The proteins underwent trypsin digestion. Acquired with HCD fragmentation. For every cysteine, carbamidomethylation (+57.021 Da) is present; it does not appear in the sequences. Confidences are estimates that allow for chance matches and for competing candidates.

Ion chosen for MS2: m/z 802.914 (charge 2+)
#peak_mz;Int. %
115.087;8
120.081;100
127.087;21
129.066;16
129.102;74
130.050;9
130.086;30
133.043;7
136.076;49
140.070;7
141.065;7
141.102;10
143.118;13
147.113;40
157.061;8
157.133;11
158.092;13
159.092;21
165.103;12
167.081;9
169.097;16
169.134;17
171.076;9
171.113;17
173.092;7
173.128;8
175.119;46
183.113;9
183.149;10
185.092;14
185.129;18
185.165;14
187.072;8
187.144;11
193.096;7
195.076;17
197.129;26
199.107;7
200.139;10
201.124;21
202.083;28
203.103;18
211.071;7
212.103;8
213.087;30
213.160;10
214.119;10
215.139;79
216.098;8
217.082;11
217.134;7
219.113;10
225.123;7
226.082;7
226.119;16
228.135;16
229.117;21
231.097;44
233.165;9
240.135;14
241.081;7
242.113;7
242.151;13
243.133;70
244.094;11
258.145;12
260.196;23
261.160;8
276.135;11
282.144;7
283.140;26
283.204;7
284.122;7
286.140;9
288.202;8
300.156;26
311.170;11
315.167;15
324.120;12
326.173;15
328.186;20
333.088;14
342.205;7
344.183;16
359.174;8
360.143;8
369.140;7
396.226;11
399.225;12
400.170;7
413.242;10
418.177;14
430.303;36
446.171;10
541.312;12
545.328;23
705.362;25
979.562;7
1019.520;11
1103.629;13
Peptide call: IETELSNICN[+0.9840]GILK (almost certain)
Elemental formula: C68H117N17O25S; Calculated mass: 1603.8127 Da; Observed mass: 1603.813 Da
Peak assignments: 129.102 -> y1-H2O; 130.086 -> y1-NH3; 133.043 -> C(cam) immonium; 147.113 -> y1; 215.139 -> a2; 225.123 -> b2-H2O; 243.133 -> b2; 260.196 -> y2; 286.140 -> int. N[+0.9840]GI; 315.167 -> int. LSN; 326.173 -> b3-H2O; 333.088 -> int. CN[+0.9840]G; 344.183 -> b3; 360.143 -> int. ETE; 399.225 -> int. N[+0.9840]GIL; 430.303 -> y4; 446.171 -> int. ICN[+0.9840]G; 545.328 -> y5; 705.362 -> y6; 1019.520 -> y9